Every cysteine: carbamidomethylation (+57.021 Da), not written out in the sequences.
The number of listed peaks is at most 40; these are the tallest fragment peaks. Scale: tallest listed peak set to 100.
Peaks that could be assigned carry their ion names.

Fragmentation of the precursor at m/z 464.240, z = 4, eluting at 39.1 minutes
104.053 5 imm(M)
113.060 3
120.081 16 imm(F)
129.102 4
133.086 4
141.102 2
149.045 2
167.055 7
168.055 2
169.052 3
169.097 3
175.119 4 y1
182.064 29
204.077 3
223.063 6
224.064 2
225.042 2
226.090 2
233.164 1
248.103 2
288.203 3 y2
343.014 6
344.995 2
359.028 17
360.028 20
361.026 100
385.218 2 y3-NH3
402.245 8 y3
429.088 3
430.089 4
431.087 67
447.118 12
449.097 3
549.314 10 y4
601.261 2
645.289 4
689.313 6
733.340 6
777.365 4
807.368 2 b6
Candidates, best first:
1. KDWYDVKAPAMFNIR [90%]
Chemical formula: C86H128N22O22S
Cleavages seen: 5 of 14
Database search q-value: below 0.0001
Protein match: Small ribosomal subunit protein eS1 (RPS3A, P61247)
Taxon: Homo sapiens
Measured neutral mass: 1852.931 Da

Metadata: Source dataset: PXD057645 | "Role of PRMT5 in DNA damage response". The sample originates from Homo sapiens. The sample: treatment: untreated. Digested with trypsin. Which instrument and fragmentation? Orbitrap Exploris 240 and HCD.